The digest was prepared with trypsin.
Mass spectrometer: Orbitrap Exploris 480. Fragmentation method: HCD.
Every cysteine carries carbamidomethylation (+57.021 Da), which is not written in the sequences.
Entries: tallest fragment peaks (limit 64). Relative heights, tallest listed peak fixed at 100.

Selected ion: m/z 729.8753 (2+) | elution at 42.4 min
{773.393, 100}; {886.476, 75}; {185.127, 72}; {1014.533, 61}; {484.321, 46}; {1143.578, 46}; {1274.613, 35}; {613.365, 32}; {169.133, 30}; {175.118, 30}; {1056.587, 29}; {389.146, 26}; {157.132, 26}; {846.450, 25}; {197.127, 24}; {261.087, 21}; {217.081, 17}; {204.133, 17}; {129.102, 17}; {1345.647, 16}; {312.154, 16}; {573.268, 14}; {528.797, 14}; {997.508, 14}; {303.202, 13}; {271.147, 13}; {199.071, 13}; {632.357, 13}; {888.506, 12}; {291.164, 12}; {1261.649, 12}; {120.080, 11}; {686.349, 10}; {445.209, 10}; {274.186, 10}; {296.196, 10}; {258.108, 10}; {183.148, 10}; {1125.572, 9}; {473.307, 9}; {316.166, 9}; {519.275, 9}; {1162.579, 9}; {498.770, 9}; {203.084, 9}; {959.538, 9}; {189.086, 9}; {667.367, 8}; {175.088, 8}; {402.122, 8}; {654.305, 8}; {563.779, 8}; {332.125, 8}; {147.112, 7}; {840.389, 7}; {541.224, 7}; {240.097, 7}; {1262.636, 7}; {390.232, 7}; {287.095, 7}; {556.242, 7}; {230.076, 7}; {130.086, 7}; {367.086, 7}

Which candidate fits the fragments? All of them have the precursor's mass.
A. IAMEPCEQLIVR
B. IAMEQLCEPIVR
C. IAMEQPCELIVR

IAMEQLCEPIVR, labeled B. Ion matches (b and y): 9 for A, 15 for B and 11 for C.

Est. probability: 99%
Marked peaks:
a2	157.13
AM-CO internal	175.09
y1	175.12
b2	185.13
AM internal	203.08
EQ-H2O internal	240.10
EQ internal	258.11
ME internal	261.09
y2	274.19
b3	316.17
AME internal	332.13
MEQ internal	389.15
b4	445.21
y4	484.32
y8-H2O++	498.77
b5-NH3	556.24
y9-NH3++	563.78
b5	573.27
y5	613.37
b6	686.35
y6	773.39
y7	886.48
y8-NH3	997.51
y8	1014.53
y9-H2O	1125.57
y9	1143.58
y10	1274.61
y11	1345.65